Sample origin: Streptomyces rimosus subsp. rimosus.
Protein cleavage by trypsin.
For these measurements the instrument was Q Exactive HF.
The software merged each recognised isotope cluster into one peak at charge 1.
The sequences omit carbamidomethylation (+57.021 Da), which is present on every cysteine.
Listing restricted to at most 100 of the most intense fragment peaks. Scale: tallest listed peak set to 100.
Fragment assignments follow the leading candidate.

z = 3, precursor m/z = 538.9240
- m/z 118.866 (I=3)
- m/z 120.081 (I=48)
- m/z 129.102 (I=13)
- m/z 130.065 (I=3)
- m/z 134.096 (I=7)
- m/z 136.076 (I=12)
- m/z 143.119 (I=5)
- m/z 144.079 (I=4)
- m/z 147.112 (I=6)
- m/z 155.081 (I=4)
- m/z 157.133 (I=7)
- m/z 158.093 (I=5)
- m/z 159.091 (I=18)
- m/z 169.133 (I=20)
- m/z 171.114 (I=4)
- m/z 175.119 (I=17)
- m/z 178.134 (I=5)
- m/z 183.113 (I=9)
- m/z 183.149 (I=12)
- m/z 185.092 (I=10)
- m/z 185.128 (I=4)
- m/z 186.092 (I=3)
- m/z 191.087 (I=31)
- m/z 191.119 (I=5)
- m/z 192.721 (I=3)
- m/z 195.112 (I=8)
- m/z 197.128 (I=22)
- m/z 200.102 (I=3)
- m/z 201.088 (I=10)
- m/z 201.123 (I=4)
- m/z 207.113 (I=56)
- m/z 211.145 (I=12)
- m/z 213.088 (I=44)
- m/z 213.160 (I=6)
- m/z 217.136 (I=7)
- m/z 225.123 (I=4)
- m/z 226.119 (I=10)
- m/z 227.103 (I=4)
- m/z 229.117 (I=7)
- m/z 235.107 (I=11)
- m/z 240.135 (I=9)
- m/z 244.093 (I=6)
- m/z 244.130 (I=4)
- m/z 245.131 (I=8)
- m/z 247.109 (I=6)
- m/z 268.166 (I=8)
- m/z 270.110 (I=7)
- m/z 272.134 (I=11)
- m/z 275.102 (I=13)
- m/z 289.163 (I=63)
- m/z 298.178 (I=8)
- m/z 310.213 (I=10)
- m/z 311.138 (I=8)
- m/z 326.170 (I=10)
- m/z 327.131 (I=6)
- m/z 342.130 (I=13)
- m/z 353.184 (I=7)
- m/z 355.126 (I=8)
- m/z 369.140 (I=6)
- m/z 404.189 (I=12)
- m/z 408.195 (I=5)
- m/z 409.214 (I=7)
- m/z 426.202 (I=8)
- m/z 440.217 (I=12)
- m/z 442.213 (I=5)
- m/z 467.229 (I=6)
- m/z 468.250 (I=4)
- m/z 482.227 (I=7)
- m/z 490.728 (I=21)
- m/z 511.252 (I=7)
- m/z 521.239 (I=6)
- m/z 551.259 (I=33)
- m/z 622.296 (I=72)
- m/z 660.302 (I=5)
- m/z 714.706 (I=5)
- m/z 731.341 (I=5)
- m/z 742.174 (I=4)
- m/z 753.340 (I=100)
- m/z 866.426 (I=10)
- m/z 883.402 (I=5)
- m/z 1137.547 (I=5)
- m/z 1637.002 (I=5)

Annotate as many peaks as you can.
175.119 -> y1 | 289.163 -> y2 | 404.189 -> y3 | 551.259 -> y4 | 622.296 -> y5 | 753.340 -> y6 | 866.426 -> y7 | 1137.547 -> y10 | 235.107 -> b2 | 158.093 -> y1-NH3 | 272.134 -> y2-NH3 | 660.302 -> b7-H2O | 731.341 -> b8-H2O | 207.113 -> a2 | 143.119 -> internal-VA-CO | 157.133 -> internal-AI-CO | 171.114 -> internal-VA | 185.128 -> internal-AI | 201.088 -> internal-AE | 217.136 -> internal-IM-CO | 226.119 -> internal-GSV-H2O | 244.130 -> internal-GSV | 245.131 -> internal-IM | 120.081 -> imm F

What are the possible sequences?
SFGSVAEAIMAFDNR
ID confidence: secure
Other candidates: none in contention